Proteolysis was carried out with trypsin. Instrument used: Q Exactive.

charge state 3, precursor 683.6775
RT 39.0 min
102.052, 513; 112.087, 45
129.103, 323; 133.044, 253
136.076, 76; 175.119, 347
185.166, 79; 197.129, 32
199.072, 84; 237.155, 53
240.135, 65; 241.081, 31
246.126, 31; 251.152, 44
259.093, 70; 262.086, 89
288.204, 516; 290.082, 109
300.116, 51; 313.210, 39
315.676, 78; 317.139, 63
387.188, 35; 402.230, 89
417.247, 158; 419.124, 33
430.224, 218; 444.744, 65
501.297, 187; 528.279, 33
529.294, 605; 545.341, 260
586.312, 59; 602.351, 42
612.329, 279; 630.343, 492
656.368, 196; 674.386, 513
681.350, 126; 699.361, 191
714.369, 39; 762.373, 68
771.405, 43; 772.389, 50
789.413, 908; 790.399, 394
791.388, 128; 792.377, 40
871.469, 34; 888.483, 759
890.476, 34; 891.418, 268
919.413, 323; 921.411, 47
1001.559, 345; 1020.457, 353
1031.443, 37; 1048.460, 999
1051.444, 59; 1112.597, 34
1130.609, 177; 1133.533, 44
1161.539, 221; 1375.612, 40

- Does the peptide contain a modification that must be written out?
  Yes; carbamidomethylation on C2 and carbamidomethylation on C6.

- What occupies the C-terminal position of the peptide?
  The residue is arginine (R).

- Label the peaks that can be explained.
  175.119 is y_1, 288.204 is y_2, 417.247 is y_3, 545.341 is y_4, 674.386 is y_5, 789.413 is y_6, 888.483 is y_7, 444.744 is y_7++, 1001.559 is y_8, 1130.609 is y_9, 317.139 is b_2, 430.224 is b_3, 529.294 is b_4, 630.343 is b_5, 315.676 is b_5++, 919.413 is b_7, 1048.460 is b_8, 1161.539 is b_9, 656.368 is y_5-H2O, 771.405 is y_6-H2O, 772.389 is y_6-NH3, 1112.597 is y_9-H2O, 300.116 is b_2-NH3, 612.329 is b_5-H2O, 1031.443 is b_8-NH3, 402.230 is a_3, 501.297 is a_4, 891.418 is a_7, 1020.457 is a_8, 241.081 is internal EE-H2O, 259.093 is internal EE, 262.086 is internal TC(cam), 290.082 is internal C(cam)E, 387.188 is internal EKE, 419.124 is internal C(cam)EE, 112.087 is imm. R-NH3, 133.044 is imm. C(cam)

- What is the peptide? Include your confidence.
  - RC(cam)IVTC(cam)EELVDEKEIR | 0.99

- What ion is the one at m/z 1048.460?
  m/z 1048.460 corresponds to b_8, i.e. the first 8 residues (RCIVTCEE), charge 1+.

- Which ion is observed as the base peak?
  What appears at m/z 1048.460 is b_8, namely the first 8 residues (RCIVTCEE), charge 1+.

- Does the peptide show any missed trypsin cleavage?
  Yes: after R1 and K13 (2 in all).

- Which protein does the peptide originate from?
  CoA transferase subunit A (FUT82_03415, A0AAE6M768, Treponema phagedenis), residues 208 to 223; it is shared, with other genes numbering 1.